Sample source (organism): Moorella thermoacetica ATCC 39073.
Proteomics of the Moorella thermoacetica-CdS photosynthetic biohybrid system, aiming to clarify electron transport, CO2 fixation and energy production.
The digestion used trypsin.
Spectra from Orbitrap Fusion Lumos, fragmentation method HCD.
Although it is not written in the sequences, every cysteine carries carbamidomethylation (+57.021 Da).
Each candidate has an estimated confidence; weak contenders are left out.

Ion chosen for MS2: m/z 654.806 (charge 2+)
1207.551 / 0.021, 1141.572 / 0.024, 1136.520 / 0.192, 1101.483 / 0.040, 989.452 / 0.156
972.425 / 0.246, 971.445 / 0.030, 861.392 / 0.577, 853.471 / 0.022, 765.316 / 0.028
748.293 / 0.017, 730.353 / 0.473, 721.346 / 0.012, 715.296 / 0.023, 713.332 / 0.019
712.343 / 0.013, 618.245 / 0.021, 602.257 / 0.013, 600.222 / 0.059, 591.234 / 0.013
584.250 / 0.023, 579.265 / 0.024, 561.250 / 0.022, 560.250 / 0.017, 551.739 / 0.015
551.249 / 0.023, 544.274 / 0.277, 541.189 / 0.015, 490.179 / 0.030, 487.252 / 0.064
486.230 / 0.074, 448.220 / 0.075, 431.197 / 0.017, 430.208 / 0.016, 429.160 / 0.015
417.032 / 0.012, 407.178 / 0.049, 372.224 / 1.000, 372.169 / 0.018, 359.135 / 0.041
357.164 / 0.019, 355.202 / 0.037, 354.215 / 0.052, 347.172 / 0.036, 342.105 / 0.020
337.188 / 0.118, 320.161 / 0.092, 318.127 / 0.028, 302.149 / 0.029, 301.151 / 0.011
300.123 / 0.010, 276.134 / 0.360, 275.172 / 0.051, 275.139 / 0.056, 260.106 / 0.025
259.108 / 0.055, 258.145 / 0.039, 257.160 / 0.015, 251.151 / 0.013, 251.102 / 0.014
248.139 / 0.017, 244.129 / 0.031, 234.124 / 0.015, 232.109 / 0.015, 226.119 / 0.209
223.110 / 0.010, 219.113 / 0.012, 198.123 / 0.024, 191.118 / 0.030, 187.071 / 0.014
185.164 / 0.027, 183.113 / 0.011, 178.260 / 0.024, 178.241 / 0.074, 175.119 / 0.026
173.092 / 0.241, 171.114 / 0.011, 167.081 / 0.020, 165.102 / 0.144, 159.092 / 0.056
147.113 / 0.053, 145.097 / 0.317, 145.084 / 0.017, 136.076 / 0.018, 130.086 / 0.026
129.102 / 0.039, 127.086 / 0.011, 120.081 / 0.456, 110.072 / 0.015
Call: TAFQMWGDPQK [99%]
Mods: none
Molecular formula: C59H85N15O17S
Monoisotopic mass: 1307.5969 Da
Species: Moorella thermoacetica
Precursor neutral mass: 1307.597 Da
Residues the ladder does not order: none
Annotation: 147.113: y_1 +K | 275.172: y_2 +Q | 372.224: y_3 +P | 487.252: y_4 +D | 544.274: y_5 +G | 730.353: y_6 +W | 861.392: y_7 +M | 431.197: y_7 2+ | 989.452: y_8 +Q | 1136.520: y_9 +F | 1207.551: y_10 +A | 173.092: b_2 +TA | 320.161: b_3 +F | 448.220: b_4 +Q | 579.265: b_5 +M | 129.102: y_1-H2O | 130.086: y_1-NH3 | 257.160: y_2-H2O | 258.145: y_2-NH3 | 354.215: y_3-H2O | 712.343: y_6-H2O | 713.332: y_6-NH3 | 357.164: y_6-NH3 2+ | 971.445: y_8-H2O | 972.425: y_8-NH3 | 560.250: y_9-NH3 2+ | 302.149: b_3-H2O | 430.208: b_4-H2O | 561.250: b_5-H2O | 145.097: a_2 | 191.118: int(AF-CO) | 198.123: int(PQ-CO) | 219.113: int(AF) | 226.119: int(PQ) | 232.109: int(QM-CO) | 248.139: int(FQ-CO) | 260.106: int(QM) | 276.134: int(FQ) | 318.127: int(MW) | 347.172: int(AFQ) | 359.135: int(WGD) | 407.178: int(FQM) | 490.179: int(MWGD) | 120.081: immonium F | 159.092: immonium W